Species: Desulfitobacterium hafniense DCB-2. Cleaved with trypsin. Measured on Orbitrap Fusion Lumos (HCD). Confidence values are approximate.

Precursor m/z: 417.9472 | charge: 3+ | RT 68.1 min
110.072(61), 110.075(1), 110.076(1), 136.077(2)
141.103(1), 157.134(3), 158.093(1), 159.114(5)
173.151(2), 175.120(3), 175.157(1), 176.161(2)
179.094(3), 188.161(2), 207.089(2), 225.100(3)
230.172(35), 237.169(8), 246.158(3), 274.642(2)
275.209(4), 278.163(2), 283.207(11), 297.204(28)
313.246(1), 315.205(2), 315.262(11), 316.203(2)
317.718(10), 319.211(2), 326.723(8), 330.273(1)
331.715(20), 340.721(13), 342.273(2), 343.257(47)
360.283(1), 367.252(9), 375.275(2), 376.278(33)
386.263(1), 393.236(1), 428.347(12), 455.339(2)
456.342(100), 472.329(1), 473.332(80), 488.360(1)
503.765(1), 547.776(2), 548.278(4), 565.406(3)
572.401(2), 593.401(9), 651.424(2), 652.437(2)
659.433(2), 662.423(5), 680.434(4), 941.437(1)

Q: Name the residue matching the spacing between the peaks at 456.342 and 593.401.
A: Peak-to-peak difference 137.059; matches histidine (H), residue mass 137.059.

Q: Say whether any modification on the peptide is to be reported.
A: Yes. The peptide carries the following: a TMT 6/10/11-plex tag on the N-terminus and a TMT 6/10/11-plex tag on K7.

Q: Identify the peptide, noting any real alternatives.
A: [+229.1629]-LIHSVPK[+229.1629]
Assignment confidence: secure, 99%

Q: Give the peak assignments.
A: imm H at 110.072, internal-HS-H2O at 207.089, internal-HS at 225.100, whole tag at 230.172, y2 2+ at 237.169, b3 2+ at 297.204, a1 at 315.262, b4-H2O 2+ at 331.715, b4 2+ at 340.721, b1 at 343.257, y1 at 376.278, a2 at 428.347, b2 at 456.342, y2 at 473.332, a3 at 565.406, y3 at 572.401, b3 at 593.401, a4 at 652.437, y4 at 659.433, b4-H2O at 662.423, b4 at 680.434

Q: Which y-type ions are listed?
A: y1, y2, y3 and y4.

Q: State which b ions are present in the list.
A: b1, b2, b3 and b4.